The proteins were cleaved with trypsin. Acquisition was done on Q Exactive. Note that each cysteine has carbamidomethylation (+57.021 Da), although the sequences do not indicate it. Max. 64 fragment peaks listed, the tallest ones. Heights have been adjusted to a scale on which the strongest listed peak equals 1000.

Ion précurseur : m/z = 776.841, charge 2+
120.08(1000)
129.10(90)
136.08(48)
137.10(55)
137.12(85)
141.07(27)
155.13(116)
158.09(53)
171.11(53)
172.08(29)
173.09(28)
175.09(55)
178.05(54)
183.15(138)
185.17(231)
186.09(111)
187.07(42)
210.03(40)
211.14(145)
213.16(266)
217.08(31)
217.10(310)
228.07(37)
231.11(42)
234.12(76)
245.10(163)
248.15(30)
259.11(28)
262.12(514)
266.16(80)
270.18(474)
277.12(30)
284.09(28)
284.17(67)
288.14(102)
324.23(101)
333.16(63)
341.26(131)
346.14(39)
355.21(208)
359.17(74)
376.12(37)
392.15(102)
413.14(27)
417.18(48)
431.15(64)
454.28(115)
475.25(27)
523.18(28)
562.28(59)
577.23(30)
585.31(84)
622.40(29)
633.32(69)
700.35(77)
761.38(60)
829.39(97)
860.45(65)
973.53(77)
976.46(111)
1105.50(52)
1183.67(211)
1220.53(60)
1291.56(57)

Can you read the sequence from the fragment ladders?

The precursor at m/z 776.841, charge 2+, has a neutral mass of 1551.667 Da.

y series, C-terminal end first, starting from the mass of water plus a proton (19.018):
y1 155.13: +136.11 = K(+8.01)
y2 284.17: +129.04 = E
y3 355.21: +71.04 = A
y4 454.28: +99.07 = V
y5 585.31: +131.03 = M
y6 700.35: +115.04 = D
y7 829.39: +129.04 = E
y8 976.46: +147.07 = F
y9 1105.50: +129.04 = E
y10 1220.53: +115.03 = D
y11 1291.56: +71.03 = A
Difference between MH+ and the last y ion: 261.11 = a gap that fits F + N (order open)

From a start of one proton (1.007), the b ions read from the N-terminal end:
b2 262.12: +261.11 = a gap that fits F + N (order open)
b3 333.16: +71.04 = A
b5 577.23: +244.07 = a gap that fits D + E, or M(+15.99) + P (order open)

Reading, N- to C-terminus: [261.11]ADEFEDMVAEK[Label:13C(6)15N(2)] (unresolved stretches are given as masses).

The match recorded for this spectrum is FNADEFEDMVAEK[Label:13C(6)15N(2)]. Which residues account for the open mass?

261.11 = FN (calculated 261.111)
Peptide mass: 1551.664 Da (calculated).

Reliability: high, 99%
Ion assignments: 120.08 -> immonium F; 137.12 -> y1-H2O; 155.13 -> y1; 158.09 -> int NA-CO; 171.11 -> int VA; 186.09 -> int NA; 187.07 -> int AD; 231.11 -> int MV; 234.12 -> a2; 245.10 -> b2-NH3; 259.11 -> int EF-H2O; 262.12 -> b2; 266.16 -> y2-H2O; 277.12 -> int EF; 284.17 -> y2; 333.16 -> b3; 346.14 -> int DMV; 355.21 -> y3; 376.12 -> int EDM; 392.15 -> int DEF; 417.18 -> int DMVA; 431.15 -> b4-NH3; 454.28 -> y4; 577.23 -> b5; 585.31 -> y5; 700.35 -> y6; 829.39 -> y7; 976.46 -> y8; 1105.50 -> y9; 1220.53 -> y10; 1291.56 -> y11